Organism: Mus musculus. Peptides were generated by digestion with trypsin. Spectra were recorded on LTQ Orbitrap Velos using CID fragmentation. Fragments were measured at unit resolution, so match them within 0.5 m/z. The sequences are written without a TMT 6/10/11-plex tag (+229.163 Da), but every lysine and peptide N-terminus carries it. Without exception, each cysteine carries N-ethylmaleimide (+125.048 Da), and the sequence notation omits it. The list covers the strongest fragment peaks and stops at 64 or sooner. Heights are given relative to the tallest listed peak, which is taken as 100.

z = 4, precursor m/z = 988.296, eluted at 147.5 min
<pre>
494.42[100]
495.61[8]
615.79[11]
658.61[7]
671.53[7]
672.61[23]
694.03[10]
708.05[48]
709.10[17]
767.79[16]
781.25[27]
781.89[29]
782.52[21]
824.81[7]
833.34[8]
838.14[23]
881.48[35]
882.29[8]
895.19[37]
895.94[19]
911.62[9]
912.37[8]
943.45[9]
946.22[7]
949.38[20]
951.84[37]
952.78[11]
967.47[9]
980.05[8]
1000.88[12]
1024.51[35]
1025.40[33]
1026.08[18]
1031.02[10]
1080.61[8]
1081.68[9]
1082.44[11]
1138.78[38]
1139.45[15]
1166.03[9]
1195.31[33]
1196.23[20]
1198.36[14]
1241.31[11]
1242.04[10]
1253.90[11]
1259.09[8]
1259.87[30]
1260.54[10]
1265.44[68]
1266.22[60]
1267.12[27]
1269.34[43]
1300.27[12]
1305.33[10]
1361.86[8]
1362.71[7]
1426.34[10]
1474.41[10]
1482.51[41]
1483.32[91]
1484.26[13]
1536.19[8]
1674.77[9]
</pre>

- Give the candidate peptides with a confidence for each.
  EVKGDLENAFLNLVQCIQNKPLYFADR, probability 99%

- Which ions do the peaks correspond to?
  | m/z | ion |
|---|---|
| 494.42 | b5^2 |
| 671.53 | y5 |
| 672.61 | b8^2 |
| 708.05 | b9^2 |
| 781.89 | b10^2 |
| 838.14 | b11^2 |
| 881.48 | y7 |
| 882.29 | y7 M+1 |
| 895.19 | b12^2 |
| 911.62 | y12^2 |
| 951.84 | b13^2 |
| 1000.88 | b14^2 |
| 1081.68 | y15^2 |
| 1138.78 | y16^2 |
| 1195.31 | y17^2 |
| 1198.36 | y26^3 |
| 1482.51 | y22^2 |
| 1674.77 | b11 |

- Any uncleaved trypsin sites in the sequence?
  Missed cleavage count: 1; located after K3.

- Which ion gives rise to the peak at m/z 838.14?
  The ion b11^2 accounts for m/z 838.14: the first 11 residues (EVKGDLENAFL), charge 2+.